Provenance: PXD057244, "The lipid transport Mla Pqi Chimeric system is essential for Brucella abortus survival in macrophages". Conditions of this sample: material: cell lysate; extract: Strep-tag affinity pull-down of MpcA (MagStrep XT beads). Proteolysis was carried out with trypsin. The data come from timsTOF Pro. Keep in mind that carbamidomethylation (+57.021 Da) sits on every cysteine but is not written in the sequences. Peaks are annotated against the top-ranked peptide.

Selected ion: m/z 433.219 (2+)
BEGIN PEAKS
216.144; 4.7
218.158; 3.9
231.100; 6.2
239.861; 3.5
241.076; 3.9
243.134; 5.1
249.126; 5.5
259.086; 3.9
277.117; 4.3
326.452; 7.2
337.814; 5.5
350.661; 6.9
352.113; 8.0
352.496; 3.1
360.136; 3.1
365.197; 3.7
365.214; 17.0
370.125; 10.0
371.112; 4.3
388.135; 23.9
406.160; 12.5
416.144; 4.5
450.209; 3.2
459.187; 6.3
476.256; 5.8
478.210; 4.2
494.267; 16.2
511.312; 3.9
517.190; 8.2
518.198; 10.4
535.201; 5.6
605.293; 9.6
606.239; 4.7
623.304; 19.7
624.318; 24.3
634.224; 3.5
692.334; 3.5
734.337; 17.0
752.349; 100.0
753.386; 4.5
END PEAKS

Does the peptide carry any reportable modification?
No modification to report.

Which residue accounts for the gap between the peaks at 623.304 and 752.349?
Measured gap 129.045 versus residue mass 129.043: a match to glutamate (E).

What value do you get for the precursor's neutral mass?
The m/z less the proton mass (1.00728), all multiplied by 2, is 864.423 Da.

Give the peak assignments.
365.21 = y3 | 494.27 = y4 | 623.30 = y5 | 752.35 = y6 | 243.13 = b2 | 476.26 = y4-H2O | 605.29 = y5-H2O | 734.34 = y6-H2O | 277.12 = int(EF) | 370.13 = int(EEE-H2O) | 388.14 = int(EEE) | 406.16 = int(EEF) | 535.20 = int(EEEF)

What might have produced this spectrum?
IEEEFAK [0.98]

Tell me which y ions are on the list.
y3, y4, y5 and y6.

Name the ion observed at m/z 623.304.
The identity of the m/z 623.304 peak is y5: the last 5 residues (EEFAK), charge 1+.